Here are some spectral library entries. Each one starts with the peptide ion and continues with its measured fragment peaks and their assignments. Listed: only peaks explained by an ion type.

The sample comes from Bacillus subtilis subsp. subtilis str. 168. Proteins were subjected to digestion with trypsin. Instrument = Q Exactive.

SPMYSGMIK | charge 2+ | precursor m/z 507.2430
> 104.053[50] = imm. M
> 129.103[37] = y1-H2O
> 130.087[26] = y1-NH3
> 136.076[40] = imm. Y
> 147.113[44] = y1
> 157.097[100] = a2
> 185.093[45] = b2
> 201.106[32] = internal PM-CO
> 229.100[22] = internal PM
> 260.196[22] = y2
> 276.101[13] = internal SGM
> 298.123[11] = b3-H2O
> 308.124[12] = internal YSG
> 316.130[5] = b3
> 439.166[9] = internal MYSG
> 448.259[12] = y4
> 463.731[7] = y8++
> 535.292[35] = y5
> 698.353[55] = y6
> 829.392[59] = y7
Certainty: 99%